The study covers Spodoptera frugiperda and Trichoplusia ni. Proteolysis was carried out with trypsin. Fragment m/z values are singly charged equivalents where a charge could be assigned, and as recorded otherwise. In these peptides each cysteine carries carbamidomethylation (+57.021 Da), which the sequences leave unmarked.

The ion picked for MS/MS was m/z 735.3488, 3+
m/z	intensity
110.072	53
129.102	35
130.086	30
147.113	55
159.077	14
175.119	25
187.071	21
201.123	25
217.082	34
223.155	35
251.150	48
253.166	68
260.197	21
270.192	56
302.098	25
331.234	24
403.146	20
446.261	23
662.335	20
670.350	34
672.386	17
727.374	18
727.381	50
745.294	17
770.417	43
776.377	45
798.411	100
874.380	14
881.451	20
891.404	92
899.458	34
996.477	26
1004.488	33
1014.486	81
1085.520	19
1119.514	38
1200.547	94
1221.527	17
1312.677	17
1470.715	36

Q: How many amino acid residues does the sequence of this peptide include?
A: The peptide has 21 residues.

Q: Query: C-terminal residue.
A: Lysine [K].

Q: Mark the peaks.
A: 147.11 -> y1, 260.20 -> y2, 331.23 -> y3, 446.26 -> y4, 662.34 -> y6, 776.38 -> y7, 891.40 -> y8, 1004.49 -> y9, 1119.51 -> y10, 270.19 -> b2, 670.35 -> b6, 727.37 -> b7, 798.41 -> b8, 899.46 -> b9, 1014.49 -> b10, 1085.52 -> b11, 1200.55 -> b12, 129.10 -> y1-H2O, 130.09 -> y1-NH3, 874.38 -> y8-NH3, 253.17 -> b2-NH3, 175.12 -> b3-H2O++, 881.45 -> b9-H2O, 996.48 -> b10-H2O, 770.42 -> a8, 159.08 -> internal-EG-CO, 187.07 -> internal-EG, 217.08 -> internal-SE, 302.10 -> internal-DAD, 403.15 -> internal-TDAD

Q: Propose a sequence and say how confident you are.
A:
  IRPSSEGATDADLDNTDDAIK (firm)

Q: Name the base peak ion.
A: The ion b8 accounts for m/z 798.411: the first 8 residues (IRPSSEGA), charge 1+.

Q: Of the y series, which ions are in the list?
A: y1, y2, y3, y4, y6, y7, y8, y9 and y10.

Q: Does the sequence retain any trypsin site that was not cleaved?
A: Zero.

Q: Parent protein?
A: SFRICE_026712 (SFRICE_026712, A0A2H1WAJ6, Spodoptera frugiperda), residues 305 to 325 (not unique: other genes encoding it, 1).